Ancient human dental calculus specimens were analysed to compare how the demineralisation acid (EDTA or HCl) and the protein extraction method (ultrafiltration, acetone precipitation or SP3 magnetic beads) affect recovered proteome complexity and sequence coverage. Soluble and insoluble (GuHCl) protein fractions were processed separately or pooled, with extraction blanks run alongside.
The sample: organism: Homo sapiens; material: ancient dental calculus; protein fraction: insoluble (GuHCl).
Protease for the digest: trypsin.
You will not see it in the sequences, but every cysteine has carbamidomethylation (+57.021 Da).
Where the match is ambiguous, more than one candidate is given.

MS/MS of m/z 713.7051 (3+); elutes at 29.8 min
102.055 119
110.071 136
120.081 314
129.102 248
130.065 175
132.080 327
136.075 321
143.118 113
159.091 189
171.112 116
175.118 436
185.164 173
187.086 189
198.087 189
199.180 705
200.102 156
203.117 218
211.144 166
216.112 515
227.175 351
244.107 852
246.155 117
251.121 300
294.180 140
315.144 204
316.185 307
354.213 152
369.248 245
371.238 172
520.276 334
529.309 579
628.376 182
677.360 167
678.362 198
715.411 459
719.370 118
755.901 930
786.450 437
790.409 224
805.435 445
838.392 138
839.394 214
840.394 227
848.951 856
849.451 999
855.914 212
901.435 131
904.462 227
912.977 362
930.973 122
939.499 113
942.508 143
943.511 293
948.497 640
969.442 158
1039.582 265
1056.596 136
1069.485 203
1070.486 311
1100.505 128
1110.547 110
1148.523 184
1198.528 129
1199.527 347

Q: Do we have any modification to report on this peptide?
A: Negative.

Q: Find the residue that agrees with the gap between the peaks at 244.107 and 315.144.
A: Peak-to-peak difference 71.037; matches alanine (A), residue mass 71.037.

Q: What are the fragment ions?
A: 175.118 y1, 371.238 y3, 529.309 y5, 628.376 y6, 715.411 y7, 786.450 y8, 1039.582 y11, 755.901 y15^2+, 805.435 y16^2+, 848.951 y17^2+, 912.977 y18^2+, 948.497 y19^2+, 244.107 b2, 315.144 b3, 1100.505 b10, 354.213 y3-NH3, 904.462 y18-NH3^2+, 939.499 y19-H2O^2+, 216.112 a2, 143.118 internal VA-CO, 171.112 internal VA, 200.102 internal AQ, 102.055 imm. E, 159.091 imm. W, 849.451 y17^2+ 13C

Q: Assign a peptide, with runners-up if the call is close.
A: GWAQSVGEREPGVASVSAPVR, almost certain

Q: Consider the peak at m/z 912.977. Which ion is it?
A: The signal at m/z 912.977 is annotated y18^2+: the last 18 residues (QSVGEREPGVASVSAPVR), charge 2+.

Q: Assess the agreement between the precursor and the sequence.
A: The m/z should be 713.7029 in theory, so the error is +3.1 ppm.